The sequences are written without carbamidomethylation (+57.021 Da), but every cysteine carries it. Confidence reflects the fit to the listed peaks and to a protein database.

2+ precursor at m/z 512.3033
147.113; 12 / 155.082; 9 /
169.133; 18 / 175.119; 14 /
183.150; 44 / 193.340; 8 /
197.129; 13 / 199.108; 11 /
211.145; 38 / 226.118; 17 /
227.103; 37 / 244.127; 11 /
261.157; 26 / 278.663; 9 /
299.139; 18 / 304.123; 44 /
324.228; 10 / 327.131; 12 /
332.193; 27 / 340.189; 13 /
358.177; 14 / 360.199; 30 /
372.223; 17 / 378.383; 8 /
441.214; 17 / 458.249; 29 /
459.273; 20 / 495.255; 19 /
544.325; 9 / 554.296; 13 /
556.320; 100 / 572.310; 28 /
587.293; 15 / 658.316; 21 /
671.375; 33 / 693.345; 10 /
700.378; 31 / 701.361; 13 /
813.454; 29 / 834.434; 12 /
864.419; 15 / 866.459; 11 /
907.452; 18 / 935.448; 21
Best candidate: LPLLEPWR - near certain, 99%
Calculated mass: 1022.5913 Da
Intensity explained: 24%
Cleavages seen: 5 of 7
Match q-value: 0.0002
Observed mass: 1022.592 Da
Order not fixed by the main ion series: L1-P2, P6-W7
Assignments: 175.119 y1, 183.150 a2, 211.145 b2, 324.228 b3, 340.189 internal LEP, 458.249 y3, 587.293 y4, 700.378 y5, 813.454 y6
Probable co-eluting peptide: RHPYFYAPELLYYANK, 4+, precursor 512.01. Ions: 147.113 y1, 261.157 y2, 332.193 y3, 495.255 y4, 658.316 y5, 864.419 b6, 935.448 b7

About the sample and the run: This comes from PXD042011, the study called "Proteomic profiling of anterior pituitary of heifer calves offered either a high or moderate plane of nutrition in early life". Source organism: Bos taurus. Conditions of this sample: material: anterior pituitary; time: 21 weeks of age. The digestion used trypsin. The instrument was Q Exactive HF, and the fragmentation method was HCD.